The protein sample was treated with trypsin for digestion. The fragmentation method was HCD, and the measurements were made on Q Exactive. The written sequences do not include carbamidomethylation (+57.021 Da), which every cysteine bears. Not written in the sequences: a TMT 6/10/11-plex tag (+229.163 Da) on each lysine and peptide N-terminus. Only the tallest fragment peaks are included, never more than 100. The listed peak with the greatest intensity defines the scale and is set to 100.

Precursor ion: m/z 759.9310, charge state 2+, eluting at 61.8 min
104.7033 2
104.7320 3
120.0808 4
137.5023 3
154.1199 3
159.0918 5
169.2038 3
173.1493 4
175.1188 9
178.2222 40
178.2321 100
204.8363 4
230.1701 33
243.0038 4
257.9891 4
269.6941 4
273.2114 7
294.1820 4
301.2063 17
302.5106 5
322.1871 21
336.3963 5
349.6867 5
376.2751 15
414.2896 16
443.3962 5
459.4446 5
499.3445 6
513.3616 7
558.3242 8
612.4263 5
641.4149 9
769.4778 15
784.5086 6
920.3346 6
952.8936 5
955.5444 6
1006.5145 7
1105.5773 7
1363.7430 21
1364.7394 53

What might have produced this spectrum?
ALVQQWLEFR - 90%

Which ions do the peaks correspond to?
y1 (175.1188); y2 (322.1871); y7 (1006.5145); y8 (1105.5773); b1 (301.2063); b2 (414.2896); b3 (513.3616); b4 (641.4149); b5 (769.4778); b6 (955.5444); a1 (273.2114); Imm-F (120.0808); Imm-W (159.0918); cleaved tag (230.1701)

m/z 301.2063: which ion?
Ion: b1. m/z: 301.2063. Corresponds to the first residue (A), charge 1+.

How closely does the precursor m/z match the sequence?
The calculated m/z comes out at 759.9351, for an error of -5.5 ppm.

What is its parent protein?
Eukaryotic translation elongation factor 1 epsilon 1 (Eef1e1, A0A8I6A4G8), residues 69 to 78.

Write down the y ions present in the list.
y1, y2, y7 and y8.